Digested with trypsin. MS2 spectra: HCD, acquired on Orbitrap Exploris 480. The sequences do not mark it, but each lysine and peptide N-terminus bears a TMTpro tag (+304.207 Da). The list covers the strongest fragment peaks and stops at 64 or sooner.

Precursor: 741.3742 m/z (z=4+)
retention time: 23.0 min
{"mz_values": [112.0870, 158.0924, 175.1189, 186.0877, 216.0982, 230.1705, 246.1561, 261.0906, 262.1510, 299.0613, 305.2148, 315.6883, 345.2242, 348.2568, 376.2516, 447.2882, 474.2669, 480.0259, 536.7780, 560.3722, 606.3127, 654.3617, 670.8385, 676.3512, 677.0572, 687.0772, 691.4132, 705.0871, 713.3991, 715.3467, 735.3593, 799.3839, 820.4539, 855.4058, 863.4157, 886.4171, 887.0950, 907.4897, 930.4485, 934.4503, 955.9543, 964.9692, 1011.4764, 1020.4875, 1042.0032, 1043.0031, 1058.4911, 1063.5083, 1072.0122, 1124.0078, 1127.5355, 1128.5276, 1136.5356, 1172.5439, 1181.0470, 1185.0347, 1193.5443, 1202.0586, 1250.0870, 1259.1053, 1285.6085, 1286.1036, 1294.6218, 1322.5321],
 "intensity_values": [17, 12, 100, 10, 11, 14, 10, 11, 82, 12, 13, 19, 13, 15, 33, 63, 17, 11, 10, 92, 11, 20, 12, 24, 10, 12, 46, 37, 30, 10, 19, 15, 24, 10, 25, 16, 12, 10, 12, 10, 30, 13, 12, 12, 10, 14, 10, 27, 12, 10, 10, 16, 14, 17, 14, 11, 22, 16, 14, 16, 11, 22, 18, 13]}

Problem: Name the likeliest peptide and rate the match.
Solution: {"AALMESQGQQQEERGQQEREVAR": "99%"}

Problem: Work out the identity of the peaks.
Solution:
m/z 175.12: y1
m/z 560.37: b3
m/z 447.29: b2
m/z 691.41: b4
m/z 376.25: b1
m/z 955.95: y16-NH3++
m/z 1063.51: y18-NH3++
m/z 863.42: y14-NH3++
m/z 820.45: b5
m/z 1286.10: y22-NH3++ isotope
m/z 1193.54: y20-NH3++
m/z 315.69: y5++
m/z 735.36: y12-NH3++
m/z 112.09: imm. R-NH3
m/z 474.27: y4
m/z 1202.06: y20++
m/z 348.26: a1
m/z 799.38: y13-NH3++
m/z 1136.54: y19++
m/z 1250.09: y21-NH3++
m/z 345.22: y3
m/z 305.21: cleaved tag
m/z 158.09: y1-NH3
m/z 1072.01: y18++
m/z 670.84: y11-NH3++
m/z 1285.61: y22-NH3++
m/z 261.09: internal ME
m/z 606.31: y10-NH3++
m/z 216.10: internal SQ
m/z 186.09: internal QG
m/z 246.16: y2
m/z 536.78: y9++
m/z 1127.54: y19-H2O++
m/z 907.49: b6

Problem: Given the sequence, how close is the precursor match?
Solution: Against the calculated m/z of 741.3735, the error is +1.0 ppm.

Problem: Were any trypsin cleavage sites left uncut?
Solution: 2 (after R14 and R19).

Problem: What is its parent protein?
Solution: Nuclear mitotic apparatus protein 1 (NUMA1, Q14980), residues 986 to 1008.

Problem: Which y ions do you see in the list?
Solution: y1, y2, y3, y4, y5, y9, y18, y19 and y20.